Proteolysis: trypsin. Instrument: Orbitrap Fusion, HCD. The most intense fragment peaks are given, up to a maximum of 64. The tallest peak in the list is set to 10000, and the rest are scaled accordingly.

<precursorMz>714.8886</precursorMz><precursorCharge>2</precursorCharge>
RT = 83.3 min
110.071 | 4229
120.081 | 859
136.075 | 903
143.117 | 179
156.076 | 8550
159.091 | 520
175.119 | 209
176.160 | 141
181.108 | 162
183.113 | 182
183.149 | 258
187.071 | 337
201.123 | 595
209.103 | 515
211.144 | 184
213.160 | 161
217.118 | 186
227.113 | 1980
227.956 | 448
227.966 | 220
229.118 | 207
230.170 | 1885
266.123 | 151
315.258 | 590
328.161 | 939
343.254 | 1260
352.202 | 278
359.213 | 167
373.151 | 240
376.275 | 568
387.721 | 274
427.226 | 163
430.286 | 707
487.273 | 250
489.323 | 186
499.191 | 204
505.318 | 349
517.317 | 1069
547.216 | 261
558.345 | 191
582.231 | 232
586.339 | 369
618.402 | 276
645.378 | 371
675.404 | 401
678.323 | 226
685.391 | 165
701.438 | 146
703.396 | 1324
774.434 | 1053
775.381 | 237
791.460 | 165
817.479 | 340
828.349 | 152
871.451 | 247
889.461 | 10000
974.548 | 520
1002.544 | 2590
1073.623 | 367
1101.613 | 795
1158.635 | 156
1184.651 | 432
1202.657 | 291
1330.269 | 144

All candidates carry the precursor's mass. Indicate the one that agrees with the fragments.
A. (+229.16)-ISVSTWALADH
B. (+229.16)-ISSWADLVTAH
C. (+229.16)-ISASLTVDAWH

It is B, (+229.16)-ISSWADLVTAH. Totals of matched b and y ions: 4 for A, 13 for B and 4 for C.

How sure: 99%
Fragment annotation: y1 at 156.08 | y2 at 227.11 | y3 at 328.16 | y4 at 427.23 | b1 at 343.25 | b2 at 430.29 | b3 at 517.32 | b4 at 703.40 | b5 at 774.43 | b6 at 889.46 | b7 at 1002.54 | b8 at 1101.61 | b9 at 1202.66 | y2-H2O at 209.10 | b4-H2O at 685.39 | b6-H2O at 871.45 | b9-H2O at 1184.65 | a1 at 315.26 | a3 at 489.32 | a4 at 675.40 | a7 at 974.55 | a8 at 1073.62 | int. VT-H2O at 183.11 | int. AD at 187.07 | int. VT at 201.12 | int. LV at 213.16 | int. DL at 229.12 | int. WAD at 373.15 | immonium H at 110.07 | immonium W at 159.09 | whole tag at 230.17